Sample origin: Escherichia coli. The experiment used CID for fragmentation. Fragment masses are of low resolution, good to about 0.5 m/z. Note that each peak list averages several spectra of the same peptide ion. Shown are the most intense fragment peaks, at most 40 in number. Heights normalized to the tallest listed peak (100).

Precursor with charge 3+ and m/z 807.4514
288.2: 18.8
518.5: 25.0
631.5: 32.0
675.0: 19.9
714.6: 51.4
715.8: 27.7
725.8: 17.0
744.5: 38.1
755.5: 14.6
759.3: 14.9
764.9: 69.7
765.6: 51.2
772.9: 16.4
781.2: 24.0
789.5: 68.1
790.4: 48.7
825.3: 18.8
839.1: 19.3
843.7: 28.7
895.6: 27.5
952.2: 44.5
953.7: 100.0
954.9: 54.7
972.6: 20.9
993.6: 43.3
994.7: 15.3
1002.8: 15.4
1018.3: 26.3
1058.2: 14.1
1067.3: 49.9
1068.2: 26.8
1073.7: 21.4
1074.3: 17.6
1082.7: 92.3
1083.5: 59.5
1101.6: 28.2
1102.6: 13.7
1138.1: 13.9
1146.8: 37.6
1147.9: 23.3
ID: KKEEPAAAPAPTKEEVLLTEIR (prob. 99%)
Calculated mass: 2419.3322 Da
Residues whose order the peaks leave open: P5-A10, P11-K13, I21-R22
Peak identities:
m/z 288.2: y2
m/z 518.5: y4
m/z 631.5: y5
m/z 714.6: y12++
m/z 744.5: y6
m/z 764.9: y21+++
m/z 789.5: b15++
m/z 839.1: b16++
m/z 843.7: y7
m/z 895.6: b17++
m/z 952.2: b18++
m/z 953.7: y18++
m/z 972.6: y8
m/z 993.6: b10
m/z 994.7: b10 isotope
m/z 1002.8: b19++
m/z 1018.3: y19++
m/z 1058.2: b20-H2O++
m/z 1067.3: b20++
m/z 1073.7: y20-H2O++ or b11-NH3
m/z 1082.7: y20++
m/z 1101.6: y9
m/z 1102.6: y9 isotope
m/z 1146.8: y21++